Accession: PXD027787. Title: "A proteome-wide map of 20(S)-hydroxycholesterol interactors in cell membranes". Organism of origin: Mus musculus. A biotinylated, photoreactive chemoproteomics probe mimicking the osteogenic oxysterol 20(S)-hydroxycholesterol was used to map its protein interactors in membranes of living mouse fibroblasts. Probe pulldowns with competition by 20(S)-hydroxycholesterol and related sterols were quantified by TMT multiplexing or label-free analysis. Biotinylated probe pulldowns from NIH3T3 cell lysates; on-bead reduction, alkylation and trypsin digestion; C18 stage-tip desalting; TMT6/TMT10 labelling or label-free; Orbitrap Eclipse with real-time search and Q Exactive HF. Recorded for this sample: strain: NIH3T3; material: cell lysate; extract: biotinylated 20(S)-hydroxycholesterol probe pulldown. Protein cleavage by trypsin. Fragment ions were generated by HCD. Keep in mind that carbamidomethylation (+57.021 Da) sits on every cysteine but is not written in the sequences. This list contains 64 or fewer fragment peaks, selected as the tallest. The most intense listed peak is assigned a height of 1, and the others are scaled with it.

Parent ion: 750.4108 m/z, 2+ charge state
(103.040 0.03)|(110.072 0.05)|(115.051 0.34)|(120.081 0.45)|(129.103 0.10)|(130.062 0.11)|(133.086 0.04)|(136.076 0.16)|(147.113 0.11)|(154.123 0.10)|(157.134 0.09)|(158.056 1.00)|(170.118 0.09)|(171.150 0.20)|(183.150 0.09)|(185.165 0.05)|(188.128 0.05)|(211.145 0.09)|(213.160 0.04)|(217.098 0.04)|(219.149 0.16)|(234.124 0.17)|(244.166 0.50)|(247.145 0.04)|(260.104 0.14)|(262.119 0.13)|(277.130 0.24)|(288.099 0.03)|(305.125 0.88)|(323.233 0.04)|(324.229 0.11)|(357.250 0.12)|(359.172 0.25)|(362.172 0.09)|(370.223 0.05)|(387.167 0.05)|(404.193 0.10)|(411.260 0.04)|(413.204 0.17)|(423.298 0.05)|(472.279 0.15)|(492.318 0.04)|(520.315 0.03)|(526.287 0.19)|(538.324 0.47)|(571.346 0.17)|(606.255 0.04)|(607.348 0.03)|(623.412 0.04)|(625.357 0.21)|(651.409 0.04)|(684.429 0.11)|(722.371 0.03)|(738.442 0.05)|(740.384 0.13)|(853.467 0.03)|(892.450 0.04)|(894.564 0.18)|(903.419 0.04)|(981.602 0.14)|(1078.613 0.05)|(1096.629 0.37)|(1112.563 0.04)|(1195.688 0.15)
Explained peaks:
147.113 → y1
244.166 → y2
357.250 → y3
472.279 → y4
571.346 → y5
684.429 → y6
894.564 → y8
981.602 → y9
1096.629 → y10
1195.688 → y11
158.056 → b1
305.125 → b2
404.193 → b3
606.255 → b5
129.103 → y1-H2O
1078.613 → y10-H2O
288.099 → b2-NH3
387.167 → b3-NH3
130.062 → a1
277.130 → a2
183.150 → int(PI-CO)
185.165 → int(IV-CO)
211.145 → int(PI)
213.160 → int(IV)
219.149 → int(FV-CO)
247.145 → int(FV)
324.229 → int(PII)
362.172 → int(FVD)
411.260 → int(SPII)
413.204 → int(DSPI)
423.298 → int(PIIV)
538.324 → int(PIIVD)
651.409 → int(PIIVDI)
120.081 → F immonium
Peptide candidates:
1. (+43.01)-NFVDSPIIVDIPK [80%]
2. anything else [20%]
Precursor neutral mass: 1498.807 Da